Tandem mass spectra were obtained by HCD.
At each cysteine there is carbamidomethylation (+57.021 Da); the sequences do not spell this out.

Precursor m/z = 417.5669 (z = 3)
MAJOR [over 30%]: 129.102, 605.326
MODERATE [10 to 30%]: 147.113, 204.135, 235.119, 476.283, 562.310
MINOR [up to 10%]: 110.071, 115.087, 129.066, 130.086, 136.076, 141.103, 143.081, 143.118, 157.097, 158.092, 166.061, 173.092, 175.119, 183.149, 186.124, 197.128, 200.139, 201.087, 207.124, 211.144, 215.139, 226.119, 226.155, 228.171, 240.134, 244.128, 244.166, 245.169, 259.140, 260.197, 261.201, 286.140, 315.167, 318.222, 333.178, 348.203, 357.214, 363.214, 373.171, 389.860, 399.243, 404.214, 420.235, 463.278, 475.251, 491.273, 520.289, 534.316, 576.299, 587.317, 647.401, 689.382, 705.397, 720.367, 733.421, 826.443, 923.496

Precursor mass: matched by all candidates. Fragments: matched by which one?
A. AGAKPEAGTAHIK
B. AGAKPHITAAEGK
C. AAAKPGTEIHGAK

B, i.e. AGAKPHITAAEGK. A count of matched b and y ions gives 5 for A, 11 for B and 3 for C.

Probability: 0.99
Ion assignments: y1 (147.11), y2 (204.14), y3 (333.18), y4 (404.21), y5 (475.25), y6 (576.30), y7 (689.38), y8 (826.44), y9 (923.50), b2 (129.07), b6 (562.31), y1-18 (129.10), y1-17 (130.09), y2-18 (186.12), y3-18 (315.17), a6 (534.32), int(TAA-18) (226.12), int(TAA) (244.13), int(PHI) (348.20), int(ITAA) (357.21), int(KPH) (363.21), int(TAAE) (373.17), int(PHITA) (520.29), immonium H (110.07)